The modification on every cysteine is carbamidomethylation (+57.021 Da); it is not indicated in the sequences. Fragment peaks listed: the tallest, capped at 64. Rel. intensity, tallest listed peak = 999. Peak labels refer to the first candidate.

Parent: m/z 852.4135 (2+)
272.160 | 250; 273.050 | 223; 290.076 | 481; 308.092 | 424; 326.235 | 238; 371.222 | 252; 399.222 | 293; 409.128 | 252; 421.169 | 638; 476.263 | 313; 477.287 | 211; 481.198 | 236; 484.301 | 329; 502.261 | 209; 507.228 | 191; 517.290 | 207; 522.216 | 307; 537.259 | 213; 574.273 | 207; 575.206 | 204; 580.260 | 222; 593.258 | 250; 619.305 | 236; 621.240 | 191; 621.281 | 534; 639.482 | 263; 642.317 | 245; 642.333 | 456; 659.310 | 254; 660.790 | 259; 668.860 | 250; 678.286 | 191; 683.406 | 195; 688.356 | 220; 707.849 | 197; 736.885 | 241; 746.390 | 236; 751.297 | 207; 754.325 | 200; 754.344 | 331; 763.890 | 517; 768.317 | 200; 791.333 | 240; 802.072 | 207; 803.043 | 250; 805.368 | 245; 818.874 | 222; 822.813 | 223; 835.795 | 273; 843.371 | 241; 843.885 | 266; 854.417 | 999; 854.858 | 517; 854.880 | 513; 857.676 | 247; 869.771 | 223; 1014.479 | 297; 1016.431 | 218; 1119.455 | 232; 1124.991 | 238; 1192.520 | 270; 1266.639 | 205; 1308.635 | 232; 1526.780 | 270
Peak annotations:
  308.092 y2 +EC
  421.169 y3 +I
  522.216 y4 +T
  621.281 y5 +V
  1192.520 y10
  399.222 b4
  642.333 b12^2+
  290.076 y2-18
  1266.639 b12-17
  371.222 a4
  843.885 precursor-17^2+
Top candidate: VEGLLGCKPEVTIEC [moderate, 70%]
Neutral mass: 1702.812 Da

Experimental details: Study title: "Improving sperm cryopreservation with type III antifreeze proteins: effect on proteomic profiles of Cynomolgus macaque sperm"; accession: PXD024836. Washed sperm were sonicated in lysis buffer, and protein was quantified by BCA and digested with trypsin. Peptides were separated on a 25 cm C18 column with a nanoElute UHPLC and analysed label-free on a timsTOF Pro in PASEF mode. Sample conditions: organism: Macaca fascicularis; material: sperm. Proteins were subjected to digestion with trypsin. Instrument: timsTOF Pro.